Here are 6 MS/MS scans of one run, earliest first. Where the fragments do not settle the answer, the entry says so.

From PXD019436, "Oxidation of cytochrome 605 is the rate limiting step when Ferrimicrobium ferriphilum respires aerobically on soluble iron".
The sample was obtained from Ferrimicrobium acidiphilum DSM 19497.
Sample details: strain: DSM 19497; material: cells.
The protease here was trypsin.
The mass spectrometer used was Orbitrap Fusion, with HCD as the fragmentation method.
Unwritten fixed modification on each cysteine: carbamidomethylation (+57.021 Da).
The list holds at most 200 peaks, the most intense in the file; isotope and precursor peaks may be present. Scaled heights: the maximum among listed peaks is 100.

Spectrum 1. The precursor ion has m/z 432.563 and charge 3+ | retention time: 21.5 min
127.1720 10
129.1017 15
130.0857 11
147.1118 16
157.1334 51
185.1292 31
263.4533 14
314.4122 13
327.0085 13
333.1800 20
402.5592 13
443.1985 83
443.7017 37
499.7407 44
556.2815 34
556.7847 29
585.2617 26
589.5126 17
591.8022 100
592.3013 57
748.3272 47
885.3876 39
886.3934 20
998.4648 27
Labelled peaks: 129.1017 -> y1-H2O; 130.0857 -> y1-NH3; 147.1118 -> y1; 157.1334 -> a2; 185.1292 -> b2; 333.1800 -> y3; 443.1985 -> y7++; 443.7017 -> y7++ 13C; 499.7407 -> y8++; 556.2815 -> y9++; 556.7847 -> y9++ 13C; 585.2617 -> y5; 591.8022 -> y10++; 592.3013 -> y10++ 13C; 748.3272 -> y6; 885.3876 -> y7; 886.3934 -> y7 13C; 998.4648 -> y8
Interpretation: IALLHYHDGEK
Certainty: very strong
Molecular formula: C59H90N16O17
Precursor neutral mass: 1294.667 Da
Residues whose order the peaks leave open: H7-D8, G9-E10

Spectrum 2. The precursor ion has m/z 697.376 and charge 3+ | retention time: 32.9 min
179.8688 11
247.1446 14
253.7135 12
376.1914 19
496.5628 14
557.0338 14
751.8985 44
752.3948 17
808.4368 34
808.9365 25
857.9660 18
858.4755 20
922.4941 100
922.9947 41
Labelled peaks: 247.1446 -> b2; 376.1914 -> b3; 751.8985 -> y14++; 752.3948 -> y14++ 13C; 808.4368 -> y15++; 808.9365 -> y15++ 13C; 857.9660 -> y16++; 858.4755 -> y16++ 13C; 922.4941 -> y17++; 922.9947 -> y17++ 13C
Interpretation: FVEVLTLEDRGELGASQVK
Certainty: weak
Precursor neutral mass: 2089.106 Da

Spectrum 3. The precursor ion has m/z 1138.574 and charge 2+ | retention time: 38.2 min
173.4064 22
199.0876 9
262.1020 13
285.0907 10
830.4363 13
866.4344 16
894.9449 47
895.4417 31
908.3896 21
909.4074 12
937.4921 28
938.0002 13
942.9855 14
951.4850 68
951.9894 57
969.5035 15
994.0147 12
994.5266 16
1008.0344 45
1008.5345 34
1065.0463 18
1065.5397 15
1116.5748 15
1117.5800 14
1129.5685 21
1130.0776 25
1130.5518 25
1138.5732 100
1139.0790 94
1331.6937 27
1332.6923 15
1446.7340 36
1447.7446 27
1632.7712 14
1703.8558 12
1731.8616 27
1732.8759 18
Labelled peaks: 262.1020 -> y2; 830.4363 -> y8; 866.4344 -> b15++; 894.9449 -> b16++; 895.4417 -> b16++ 13C; 942.9855 -> b17-NH3++; 951.4850 -> b17++; 951.9894 -> b17++ 13C; 1008.0344 -> b18++; 1008.5345 -> b18++ 13C; 1065.0463 -> b19++; 1065.5397 -> b19++ 13C; 1129.5685 -> y11; 1130.5518 -> b9-NH3; 1138.5732 -> p++; 1139.0790 -> p++ 13C; 1331.6937 -> b11; 1332.6923 -> b11 13C; 1446.7340 -> b12; 1447.7446 -> b12 13C; 1632.7712 -> b14; 1703.8558 -> a15; 1731.8616 -> b15; 1732.8759 -> b15 13C
Interpretation: KLYDELRDNLADEGVGLINE
Certainty: strong
Molecular formula: C98H158N26O36
Precursor neutral mass: 2275.133 Da
Residues whose order the peaks leave open: K1-N9, L10-A11, E13-G14

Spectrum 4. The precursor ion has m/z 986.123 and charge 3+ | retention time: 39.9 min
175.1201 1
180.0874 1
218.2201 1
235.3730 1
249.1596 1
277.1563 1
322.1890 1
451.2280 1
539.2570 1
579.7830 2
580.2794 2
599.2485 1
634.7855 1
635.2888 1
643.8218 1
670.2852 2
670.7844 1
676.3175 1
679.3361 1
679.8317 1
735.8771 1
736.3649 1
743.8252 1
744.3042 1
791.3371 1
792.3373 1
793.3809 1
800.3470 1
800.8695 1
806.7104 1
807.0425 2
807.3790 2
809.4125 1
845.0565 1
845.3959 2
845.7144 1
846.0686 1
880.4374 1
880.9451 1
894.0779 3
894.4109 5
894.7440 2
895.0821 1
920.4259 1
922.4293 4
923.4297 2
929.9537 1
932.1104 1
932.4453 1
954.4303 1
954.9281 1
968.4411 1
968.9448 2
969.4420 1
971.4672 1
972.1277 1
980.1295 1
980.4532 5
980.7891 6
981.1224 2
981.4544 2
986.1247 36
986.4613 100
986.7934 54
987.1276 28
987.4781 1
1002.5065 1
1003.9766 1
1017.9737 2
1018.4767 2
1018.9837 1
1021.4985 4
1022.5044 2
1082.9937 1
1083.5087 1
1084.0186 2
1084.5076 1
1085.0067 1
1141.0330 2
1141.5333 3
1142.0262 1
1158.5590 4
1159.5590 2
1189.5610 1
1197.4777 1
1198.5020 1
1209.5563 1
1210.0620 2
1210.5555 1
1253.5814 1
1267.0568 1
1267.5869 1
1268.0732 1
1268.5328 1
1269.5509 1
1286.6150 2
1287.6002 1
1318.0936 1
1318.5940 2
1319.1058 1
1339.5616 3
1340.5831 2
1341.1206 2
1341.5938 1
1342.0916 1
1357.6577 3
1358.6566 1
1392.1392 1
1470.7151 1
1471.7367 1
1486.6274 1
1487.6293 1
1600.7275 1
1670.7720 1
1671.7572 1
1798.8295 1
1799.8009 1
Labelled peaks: 175.1201 -> y1; 249.1596 -> a2; 277.1563 -> b2; 322.1890 -> y2; 451.2280 -> y3; 539.2570 -> b4; 579.7830 -> y9++; 580.2794 -> y9++ 13C; 599.2485 -> b9++; 635.2888 -> y10-NH3++; 643.8218 -> y10++; 670.2852 -> b11++; 670.7844 -> b11++ 13C; 676.3175 -> b5; 679.3361 -> y5; 735.8771 -> y12++; 743.8252 -> b12++; 791.3371 -> b6; 792.3373 -> b6 13C; 793.3809 -> y6; 800.3470 -> b13++; 809.4125 -> y13++; 845.0565 -> y21+++; 845.3959 -> y21+++ 13C; 880.4374 -> y15++; 880.9451 -> y15++ 13C; 894.0779 -> y22+++; 894.4109 -> y22+++ 13C; 894.7440 -> y22+++ 13C2; 895.0821 -> y22+++ 13C3; 922.4293 -> y7; 923.4297 -> y7 13C; 968.4411 -> b16++; 968.9448 -> b16++ 13C; 969.4420 -> b16++ 13C2; 980.1295 -> p-H2O+++; 980.4532 -> p-NH3+++; 980.7891 -> p-NH3+++ 13C; 981.1224 -> p-NH3+++ 13C2; 981.4544 -> p-NH3+++ 13C3; 986.1247 -> p+++; 986.4613 -> p+++ 13C; 986.7934 -> p+++ 13C2; 987.1276 -> p+++ 13C3; 1017.9737 -> b17++; 1018.4767 -> b17++ 13C; 1018.9837 -> b17++ 13C2; 1021.4985 -> y8; 1022.5044 -> y8 13C; 1083.5087 -> y18++; 1084.0186 -> y18++ 13C; 1141.0330 -> y19++; 1141.5333 -> y9-NH3; 1158.5590 -> y9; 1159.5590 -> y9 13C; 1197.4777 -> b9; 1209.5563 -> y20++; 1210.0620 -> y20++ 13C; 1210.5555 -> y20++ 13C2; 1253.5814 -> b21++; 1267.0568 -> y21++; 1268.5328 -> b10; 1286.6150 -> y10; 1318.0936 -> b22++; 1318.5940 -> b22++ 13C; 1319.1058 -> b22++ 13C2; 1339.5616 -> b11; 1340.5831 -> y22++; 1357.6577 -> y11; 1358.6566 -> y11 13C; 1470.7151 -> y12; 1486.6274 -> b12; 1487.6293 -> b12 13C; 1670.7720 -> b14; 1798.8295 -> b15
Interpretation: YLFDHDYQDAAFLAQHVENVEEFR
Certainty: very strong
Molecular formula: C135H186N34O42
Precursor neutral mass: 2955.347 Da
Residues whose order the peaks leave open: Y1-L2, Y7-D9, V20-E21

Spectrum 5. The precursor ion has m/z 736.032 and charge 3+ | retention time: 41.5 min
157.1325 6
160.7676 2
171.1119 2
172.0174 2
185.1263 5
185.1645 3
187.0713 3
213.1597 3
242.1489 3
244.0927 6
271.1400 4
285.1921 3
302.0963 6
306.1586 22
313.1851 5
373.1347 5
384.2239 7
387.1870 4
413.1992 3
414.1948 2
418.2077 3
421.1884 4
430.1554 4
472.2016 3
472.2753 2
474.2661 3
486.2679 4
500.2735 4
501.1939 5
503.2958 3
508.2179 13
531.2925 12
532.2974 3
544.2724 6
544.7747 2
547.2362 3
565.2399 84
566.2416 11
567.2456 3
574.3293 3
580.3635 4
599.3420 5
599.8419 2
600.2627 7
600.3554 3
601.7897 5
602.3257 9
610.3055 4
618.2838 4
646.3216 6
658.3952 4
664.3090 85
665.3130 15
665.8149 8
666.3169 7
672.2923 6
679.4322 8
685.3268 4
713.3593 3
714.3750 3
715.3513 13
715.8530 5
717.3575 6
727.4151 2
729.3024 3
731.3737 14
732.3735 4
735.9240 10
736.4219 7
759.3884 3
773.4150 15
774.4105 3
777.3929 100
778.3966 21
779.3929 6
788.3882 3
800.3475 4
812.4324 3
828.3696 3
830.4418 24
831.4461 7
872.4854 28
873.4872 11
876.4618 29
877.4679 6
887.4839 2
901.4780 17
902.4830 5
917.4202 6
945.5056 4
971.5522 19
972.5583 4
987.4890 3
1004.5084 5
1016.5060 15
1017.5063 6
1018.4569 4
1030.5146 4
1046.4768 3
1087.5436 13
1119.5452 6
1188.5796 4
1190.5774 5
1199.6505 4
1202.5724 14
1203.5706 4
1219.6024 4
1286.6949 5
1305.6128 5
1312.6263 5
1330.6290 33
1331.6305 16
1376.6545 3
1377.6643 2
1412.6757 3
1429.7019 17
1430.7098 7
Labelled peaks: 157.1325 -> a2; 171.1119 -> IG internal; 185.1263 -> b2; 185.1645 -> VI-CO internal; 187.0713 -> AD internal; 213.1597 -> VI internal; 242.1489 -> b3; 244.0927 -> DQ internal; 285.1921 -> a4; 302.0963 -> DAD internal; 306.1586 -> y2; 313.1851 -> b4; 373.1347 -> ADAD internal; 384.2239 -> b5; 421.1884 -> y3; 430.1554 -> DADQ internal; 503.2958 -> a6; 508.2179 -> y4; 531.2925 -> b6; 532.2974 -> b6 13C; 565.2399 -> y5; 566.2416 -> y5 13C; 567.2456 -> y5 13C2; 602.3257 -> b7; 664.3090 -> y6; 665.3130 -> y6 13C; 666.3169 -> y6 13C2; 713.3593 -> b8-H2O; 731.3737 -> b8; 732.3735 -> b8 13C; 759.3884 -> y7-H2O; 777.3929 -> y7; 778.3966 -> y7 13C; 779.3929 -> y7 13C2; 812.4324 -> b9-H2O; 830.4418 -> b9; 831.4461 -> b9 13C; 873.4872 -> a10; 876.4618 -> y8; 877.4679 -> y8 13C; 901.4780 -> b10; 902.4830 -> b10 13C; 987.4890 -> y9-NH3; 1016.5060 -> b11; 1017.5063 -> b11 13C; 1087.5436 -> b12; 1119.5452 -> y10; 1190.5774 -> y11; 1202.5724 -> b13; 1203.5706 -> b13 13C; 1305.6128 -> y12; 1312.6263 -> b14-H2O; 1330.6290 -> b14; 1331.6305 -> b14 13C; 1376.6545 -> y13; 1377.6643 -> y13 13C; 1412.6757 -> b15-NH3; 1429.7019 -> b15; 1430.7098 -> b15 13C
Interpretation: AIGAAFAEVADADQVIVGSDMR
Certainty: very strong
Molecular formula: C94H152N26O33S
Precursor neutral mass: 2205.074 Da
Residues whose order the peaks leave open: A1-I2, M21-R22
Probable second peptide in the scan: LASDLVVDAIIEGR (2+), giving 387.1870 -> b4; 474.2661 -> y4; 500.2735 -> b5; 599.3420 -> b6; 773.4150 -> y7; 872.4854 -> y8; 971.5522 -> y9; 1286.6949 -> y12

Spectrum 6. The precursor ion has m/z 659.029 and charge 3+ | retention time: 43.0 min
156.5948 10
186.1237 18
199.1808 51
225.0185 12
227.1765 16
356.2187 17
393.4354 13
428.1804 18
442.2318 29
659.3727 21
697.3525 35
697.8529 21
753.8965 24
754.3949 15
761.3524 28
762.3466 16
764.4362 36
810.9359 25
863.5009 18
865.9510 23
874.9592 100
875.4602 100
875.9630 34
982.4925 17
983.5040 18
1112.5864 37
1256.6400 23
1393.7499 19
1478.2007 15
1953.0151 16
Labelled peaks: 199.1808 -> a2; 227.1765 -> b2; 356.2187 -> b3; 697.3525 -> y12++; 697.8529 -> y12++ 13C; 753.8965 -> y13++; 754.3949 -> y13++ 13C; 764.4362 -> y7; 863.5009 -> y8; 865.9510 -> y15-H2O++; 874.9592 -> y15++; 875.4602 -> y15++ 13C; 875.9630 -> y15++ 13C2; 1112.5864 -> b9; 1256.6400 -> y11
Interpretation: LLEIIHDFMVFDAGVKK
Certainty: strong
Molecular formula: C93H147N21O24S
Precursor neutral mass: 1974.065 Da
Residues whose order the peaks leave open: D7-M9, F11-K17